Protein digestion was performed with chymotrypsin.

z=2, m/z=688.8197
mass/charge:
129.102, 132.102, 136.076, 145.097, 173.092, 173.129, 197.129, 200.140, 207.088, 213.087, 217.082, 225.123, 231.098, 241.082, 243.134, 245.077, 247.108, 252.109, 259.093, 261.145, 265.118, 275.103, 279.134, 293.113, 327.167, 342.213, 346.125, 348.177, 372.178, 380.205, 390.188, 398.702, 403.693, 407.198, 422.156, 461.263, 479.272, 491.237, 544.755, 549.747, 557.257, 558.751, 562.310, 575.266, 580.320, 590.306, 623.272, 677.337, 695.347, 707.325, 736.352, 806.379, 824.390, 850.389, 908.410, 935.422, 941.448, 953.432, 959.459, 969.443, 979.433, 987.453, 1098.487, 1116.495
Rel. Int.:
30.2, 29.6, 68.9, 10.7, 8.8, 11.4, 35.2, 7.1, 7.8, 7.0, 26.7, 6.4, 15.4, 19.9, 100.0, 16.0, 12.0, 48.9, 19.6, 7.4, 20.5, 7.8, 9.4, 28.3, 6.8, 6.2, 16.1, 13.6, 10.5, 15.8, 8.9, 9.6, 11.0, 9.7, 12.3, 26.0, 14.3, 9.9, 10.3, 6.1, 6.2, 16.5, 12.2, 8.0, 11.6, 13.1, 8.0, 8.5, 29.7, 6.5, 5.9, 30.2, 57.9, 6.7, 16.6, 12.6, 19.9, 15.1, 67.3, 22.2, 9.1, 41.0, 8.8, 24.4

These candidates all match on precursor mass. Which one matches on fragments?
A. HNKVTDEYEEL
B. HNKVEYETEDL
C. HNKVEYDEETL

HNKVTDEYEEL (A).

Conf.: 99%
Fragment assignments:
132.10 y1
136.08 imm Y
217.08 internal TD
231.10 internal EE-CO
241.08 internal EE-H2O
243.13 y2-H2O
245.08 internal DE
252.11 b2
259.09 internal EE
261.15 y2
265.12 internal EY-CO
275.10 internal EY-H2O
293.11 internal EY
342.21 internal NKV
346.13 internal TDE
348.18 b6^2
372.18 y3-H2O
380.21 b3
390.19 y3
403.69 b7-H2O^2
422.16 internal EYE
461.26 b4-H2O
479.27 b4
549.75 b9-H2O^2
558.75 b9^2
562.31 b5-H2O
580.32 b5
623.27 b10^2
677.34 b6-H2O
695.35 b6
806.38 b7-H2O
824.39 b7
959.46 a8
969.44 b8-H2O
979.43 y8-H2O
987.45 b8
1098.49 b9-H2O
1116.50 b9